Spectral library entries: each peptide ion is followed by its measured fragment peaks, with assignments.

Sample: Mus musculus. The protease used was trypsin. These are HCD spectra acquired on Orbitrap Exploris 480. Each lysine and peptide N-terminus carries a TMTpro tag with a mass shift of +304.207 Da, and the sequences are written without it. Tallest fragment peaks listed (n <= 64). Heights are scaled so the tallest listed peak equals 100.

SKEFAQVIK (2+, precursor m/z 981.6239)
175.12 7
230.17 56
232.18 7
233.18 15
305.22 26 tag ion
388.29 12
392.25 12 b1+
451.32 84 y1+
456.30 10
564.41 37 y2+
650.39 22 b6++
650.89 31 b6++ isotope
663.48 29 y3+
699.92 8 b7++
700.42 22
756.97 7
791.54 13 y4+
824.55 15 b2+
830.02 8
835.44 14
862.58 10 y5+
863.58 11 y5+ isotope
925.61 7 a3+
926.61 8
953.60 29 b3+
973.12 14
1009.64 7 y6+
1010.65 12
1072.67 9 a4+
1100.67 24 b4+
1101.67 29 b4+ isotope
1139.69 8
1145.65 10
1171.71 23 b5+
1172.71 28 b5+ isotope
1239.70 7
1241.71 7
1242.71 9
1244.72 19
1272.77 11
1299.77 38 b6+
1300.77 56 b6+ isotope
1352.79 8
1355.80 7
1356.80 10
1357.80 11
1371.84 12
1398.84 24 b7+
1399.84 58
1511.92 13 b8+
1512.93 47
1577.95 10
1579.95 7
1659.03 22
1731.07 9
1734.08 18
1786.08 8
1788.10 8
1790.10 15
1801.11 37
1802.11 60
1803.10 79
1806.11 66
1807.11 100
How sure: 99%

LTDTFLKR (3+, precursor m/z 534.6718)
120.08 56 F immonium
158.09 13 y1-NH3+
175.12 85 y1+
230.17 32
233.18 9
305.16 10
305.22 17 tag ion
388.26 8
388.29 15
390.31 8 a1+
418.30 30 b1+
451.32 9
484.82 80 y5++
519.35 8 b2+
528.84 13
590.40 17 y2-NH3+
634.38 70 b3+
686.92 10
702.43 7
703.48 11 y3-NH3+
714.93 10
715.43 20
720.44 16
720.94 22
721.44 42
722.94 46
723.44 70
723.94 100
735.43 21 b4+
737.94 9
796.48 9
806.50 8
807.49 13
811.50 14
812.51 26
813.51 29
882.50 15 b5+
968.63 6 y5+
995.58 6 b6+
1028.59 6
1029.59 6
1184.71 17 y7+
1216.71 10
1217.72 11
1262.71 7
1263.70 8
1265.70 7
1270.73 11
1272.73 15
1273.73 21
1274.74 23
1277.73 20
1279.73 18
1281.72 32
1283.73 16
1287.75 51
1289.75 69
1291.76 83
1293.76 61
1307.73 6
1315.74 8
1317.75 22
1319.76 10
1321.76 12
How sure: 99%

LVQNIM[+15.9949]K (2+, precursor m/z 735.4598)
173.15 6
175.12 16
228.14 7
230.17 52
232.18 7
233.18 8
248.20 10
255.15 12
276.22 7
288.21 5
304.23 5
305.22 54 tag ion
348.26 10
350.14 5
376.29 9
388.29 31
390.31 32 a1+
418.30 88 b1+
451.32 67 y1+
489.38 7 a2+
517.37 50 b2+
534.36 40 y2-CH4SO+
561.79 4
598.36 13 y2+
604.41 5
617.44 6 a3+
645.43 36 b3+
647.45 15 y3-CH4SO+
694.95 5
695.45 7
703.46 100 parent-CH4SO++
711.45 6 y3+
727.95 5
731.48 13 a4+
759.48 48 b4+
761.49 20 y4-CH4SO+
825.49 8 y4+
844.57 35 a5+
871.54 6
872.56 36 b5+
889.55 16 y5-CH4SO+
929.58 4
953.55 7 y5+
955.60 12 b6-CH4SO+
988.62 24 y6-CH4SO+
1016.61 6
1101.71 7
1177.75 5
1228.75 5
1231.75 6
1232.77 6
1234.77 9
1243.79 9
1244.78 18
1245.78 24
1248.79 30
1249.79 50
1250.79 64
1296.77 5
1308.78 7
1310.78 5
1312.79 4
1313.79 12
1314.80 17
How sure: 99%

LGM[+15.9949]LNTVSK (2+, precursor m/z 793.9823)
175.12 3
230.17 31
232.18 4
233.18 6
276.22 4
305.22 19 tag ion
388.29 4
390.31 17 a1+
418.30 32 b1+
451.32 24 y1+
475.32 16 b2+
530.37 3
538.36 45 y2+
558.36 14 b3-CH4SO+
617.44 5
622.36 10 b3+
637.43 18 y3+
643.45 3
671.45 9 b4-CH4SO+
675.42 5
698.43 8
726.46 3
726.94 17
735.45 4 b4+
738.47 18 y4+
753.47 8
761.98 100 parent-CH4SO++
785.49 17 b5-CH4SO+
786.47 5
849.49 7 b5+
852.52 19 y5+
858.55 3
868.53 5
886.54 17 b6-CH4SO+
950.54 9 b6+
957.62 4
965.60 11 y6+
967.60 6
985.61 16 b7-CH4SO+
1048.64 3 y7-CH4SO+
1049.60 5 b7+
1072.64 8 b8-CH4SO+
1090.65 3
1105.66 19 y8-CH4SO+
1169.66 4 y8+
1218.75 5
1290.79 4
1293.80 9
1344.80 6
1348.82 4
1350.82 7
1360.83 14
1361.83 23
1362.82 33
1365.83 28
1366.83 32
1367.84 38
1368.84 39
1424.83 3
1425.82 5
1426.82 8
1429.83 6
1430.83 10
1431.84 14
How sure: 99%